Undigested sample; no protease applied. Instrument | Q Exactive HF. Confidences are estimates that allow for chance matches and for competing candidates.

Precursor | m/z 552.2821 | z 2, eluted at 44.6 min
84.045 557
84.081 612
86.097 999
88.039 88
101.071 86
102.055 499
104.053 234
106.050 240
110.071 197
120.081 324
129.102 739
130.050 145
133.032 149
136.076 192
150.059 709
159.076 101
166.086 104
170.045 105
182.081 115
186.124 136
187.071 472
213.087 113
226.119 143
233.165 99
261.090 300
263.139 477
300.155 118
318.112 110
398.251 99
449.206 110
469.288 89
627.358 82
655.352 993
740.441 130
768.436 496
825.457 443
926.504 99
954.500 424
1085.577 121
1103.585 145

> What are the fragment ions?
Imm-E-H2O (84.045) | Imm-L/I (86.097) | Imm-Q (101.071) | Imm-E (102.055) | Imm-M (104.053) | y1 (150.059) | int. GE-CO (159.076) | int. GE (187.071) | y2-H2O (261.090) | int. GEI (300.155) | y3-H2O (318.112) | b3 (398.251) | y4 (449.206) | b4 (469.288) | a6 (627.358) | b6 (655.352) | a7 (740.441) | b7 (768.436) | b8 (825.457) | a9 (926.504) | b9 (954.500)

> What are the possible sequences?
RIQAGEIGEM 0.99